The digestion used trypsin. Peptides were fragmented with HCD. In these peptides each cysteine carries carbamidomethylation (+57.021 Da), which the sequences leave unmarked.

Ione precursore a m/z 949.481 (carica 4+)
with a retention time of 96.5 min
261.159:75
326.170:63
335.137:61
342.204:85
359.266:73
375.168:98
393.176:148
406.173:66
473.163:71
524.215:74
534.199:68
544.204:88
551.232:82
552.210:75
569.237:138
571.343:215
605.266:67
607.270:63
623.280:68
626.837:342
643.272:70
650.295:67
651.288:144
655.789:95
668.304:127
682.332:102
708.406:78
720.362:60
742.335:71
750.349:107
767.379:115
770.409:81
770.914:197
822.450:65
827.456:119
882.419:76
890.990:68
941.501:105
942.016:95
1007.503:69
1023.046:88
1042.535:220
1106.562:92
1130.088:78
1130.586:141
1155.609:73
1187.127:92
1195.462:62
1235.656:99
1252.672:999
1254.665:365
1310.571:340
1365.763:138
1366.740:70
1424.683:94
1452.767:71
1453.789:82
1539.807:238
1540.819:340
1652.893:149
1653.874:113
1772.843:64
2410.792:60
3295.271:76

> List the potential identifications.
SFGNYVVDADGNALLDVYTQISSLPLGYNHPDLVK
Estimated confidence: high, 99%

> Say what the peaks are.
326.17  internal-PDL
335.14  internal-GNY
342.20  internal-LLD
359.27  y3
375.17  internal-YTQ-H2O
393.18  internal-YTQ
406.17  b4
551.23  b5-H2O
552.21  b5-NH3
569.24  b5
571.34  y5
626.84  y11^2
650.30  b6-H2O
651.29  b6-NH3
668.30  b6
682.33  internal-PLGYNH
708.41  y6
750.35  b7-NH3
767.38  b7
770.41  y14^2
822.45  y7
890.99  y16^2
941.50  y17^2
1023.05  y18^2
1042.54  y9
1130.09  y20^2
1130.59  y31^3
1155.61  y10
1235.66  y11-NH3
1252.67  y11
1310.57  b13
1365.76  y12
1452.77  y13
1539.81  y14
1540.82  y14 iso1
1652.89  y15

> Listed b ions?
b4, b5, b6, b7 and b13.

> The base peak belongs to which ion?
The ion observed at m/z 1252.672 is y11. It represents the last 11 residues (PLGYNHPDLVK), charge 1+.

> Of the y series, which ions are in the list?
y3, y5, y6, y7, y9, y10, y11, y12, y13, y14, y15, y16, y17, y18, y20 and y31.